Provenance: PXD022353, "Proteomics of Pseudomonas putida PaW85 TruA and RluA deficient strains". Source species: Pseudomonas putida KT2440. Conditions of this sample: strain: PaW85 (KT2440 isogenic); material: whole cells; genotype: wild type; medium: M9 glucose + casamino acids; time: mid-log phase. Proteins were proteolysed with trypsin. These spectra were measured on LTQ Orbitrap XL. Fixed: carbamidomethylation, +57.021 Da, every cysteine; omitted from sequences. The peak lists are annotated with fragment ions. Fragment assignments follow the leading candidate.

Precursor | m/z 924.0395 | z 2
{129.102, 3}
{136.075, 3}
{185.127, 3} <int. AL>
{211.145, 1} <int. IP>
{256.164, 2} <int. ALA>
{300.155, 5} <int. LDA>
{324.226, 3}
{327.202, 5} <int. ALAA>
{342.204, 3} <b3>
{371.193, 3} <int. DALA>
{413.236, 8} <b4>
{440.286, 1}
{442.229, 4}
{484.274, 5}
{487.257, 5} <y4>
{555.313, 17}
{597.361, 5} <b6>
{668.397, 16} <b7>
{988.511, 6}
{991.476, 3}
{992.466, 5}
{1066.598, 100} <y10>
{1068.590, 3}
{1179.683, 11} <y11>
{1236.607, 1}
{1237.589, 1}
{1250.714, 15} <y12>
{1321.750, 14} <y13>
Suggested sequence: LLDALAAIPQALGISPQR
Certainty: strong, 90%
Mods: none
Chemical formula: C83H143N23O24
Calculated mass: 1846.0676 Da
Intensity explained: 78%
Bonds covered: 7 of 17
From protein: Ribosomal RNA large subunit methyltransferase K/L (rlmL, Q88L39)
Residues: 490-507
Neutral mass: 1846.064 Da
Stretches of unproven order: L1-D3, P9-I14, S15-R18